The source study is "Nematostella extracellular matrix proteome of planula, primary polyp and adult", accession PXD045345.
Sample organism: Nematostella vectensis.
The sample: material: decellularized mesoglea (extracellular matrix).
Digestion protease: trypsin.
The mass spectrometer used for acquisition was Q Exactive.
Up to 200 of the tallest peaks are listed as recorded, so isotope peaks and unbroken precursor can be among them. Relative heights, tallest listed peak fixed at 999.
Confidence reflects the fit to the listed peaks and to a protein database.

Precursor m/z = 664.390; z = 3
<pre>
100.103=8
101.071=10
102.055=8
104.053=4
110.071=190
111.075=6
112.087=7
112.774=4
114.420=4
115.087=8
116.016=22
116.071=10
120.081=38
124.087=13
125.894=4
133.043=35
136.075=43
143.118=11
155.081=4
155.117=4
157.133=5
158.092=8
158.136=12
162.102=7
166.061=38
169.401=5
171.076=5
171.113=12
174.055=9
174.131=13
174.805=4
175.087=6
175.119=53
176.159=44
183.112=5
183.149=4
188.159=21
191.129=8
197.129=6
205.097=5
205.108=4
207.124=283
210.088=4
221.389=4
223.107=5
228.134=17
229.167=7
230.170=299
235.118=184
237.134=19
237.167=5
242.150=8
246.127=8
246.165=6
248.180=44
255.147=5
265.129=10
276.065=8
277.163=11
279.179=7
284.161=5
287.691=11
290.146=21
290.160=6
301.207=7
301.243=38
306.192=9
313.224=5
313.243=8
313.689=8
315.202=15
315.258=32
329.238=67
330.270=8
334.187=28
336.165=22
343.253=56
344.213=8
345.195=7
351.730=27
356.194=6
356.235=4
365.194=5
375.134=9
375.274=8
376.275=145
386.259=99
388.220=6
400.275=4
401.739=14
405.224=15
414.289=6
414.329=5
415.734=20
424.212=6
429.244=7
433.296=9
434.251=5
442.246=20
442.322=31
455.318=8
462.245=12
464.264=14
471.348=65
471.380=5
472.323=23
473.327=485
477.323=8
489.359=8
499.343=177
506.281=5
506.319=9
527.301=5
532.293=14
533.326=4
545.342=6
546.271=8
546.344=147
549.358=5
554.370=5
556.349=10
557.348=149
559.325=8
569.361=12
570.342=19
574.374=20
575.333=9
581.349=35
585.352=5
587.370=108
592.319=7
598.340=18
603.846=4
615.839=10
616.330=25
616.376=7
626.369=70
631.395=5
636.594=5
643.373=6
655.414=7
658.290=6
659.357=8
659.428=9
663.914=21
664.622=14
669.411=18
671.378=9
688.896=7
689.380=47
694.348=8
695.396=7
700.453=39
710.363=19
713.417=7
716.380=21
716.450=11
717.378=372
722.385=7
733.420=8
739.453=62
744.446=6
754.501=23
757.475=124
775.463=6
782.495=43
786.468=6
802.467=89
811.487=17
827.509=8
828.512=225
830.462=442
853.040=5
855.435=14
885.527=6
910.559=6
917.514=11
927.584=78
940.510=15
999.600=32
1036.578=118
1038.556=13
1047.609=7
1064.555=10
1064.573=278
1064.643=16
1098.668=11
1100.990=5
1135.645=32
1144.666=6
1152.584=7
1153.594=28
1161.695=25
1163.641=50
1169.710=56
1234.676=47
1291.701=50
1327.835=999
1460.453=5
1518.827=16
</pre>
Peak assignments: {"376.275": "y1", "473.327": "y2", "237.167": "y2^2+", "587.370": "y3", "700.453": "y4", "757.475": "y5", "828.512": "y6", "927.584": "y7", "1064.643": "y8", "1161.695": "y9", "581.349": "y9^2+", "343.253": "b1", "442.322": "b2", "557.348": "b3", "717.378": "b4", "830.462": "b5", "1064.573": "b7", "1163.641": "b8", "1234.676": "b9", "1291.701": "b10", "1518.827": "b12", "455.318": "y2-18", "569.361": "y3-18", "570.342": "y3-17", "811.487": "y6-17", "910.559": "y7-17", "1047.609": "y8-17", "1144.666": "y9-17", "315.258": "a1", "414.329": "a2", "689.380": "a4", "802.467": "a5", "1036.578": "a7", "1135.645": "a8", "143.118": "internal VA-28", "171.113": "internal VA", "207.124": "internal PH-28", "228.134": "internal LN", "235.118": "internal PH", "237.134": "internal HV", "242.150": "internal AGL", "276.065": "internal DC[Carbamidomethyl]", "334.187": "internal PHV", "356.194": "internal AGLN", "365.194": "internal HVAG", "375.134": "internal VDC[Carbamidomethyl]", "405.224": "internal PHVA", "462.245": "internal PHVAG", "575.333": "internal PHVAGL", "110.071": "imm H", "133.043": "imm C(cam)", "230.170": "cleaved tag", "111.075": "imm H 13C"}
Top candidate: [TMT6plex]-LVDC[Carbamidomethyl]IPHVAGLNPK[TMT6plex] (confidence 99%)
Chemical formula: C84[13C]8H153N21[15N]2O23S
Monoisotopic mass: 1990.1439 Da
Matched intensity: 57%
Cleavages seen: 13 of 13
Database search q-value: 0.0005
Residues whose order the peaks leave open: none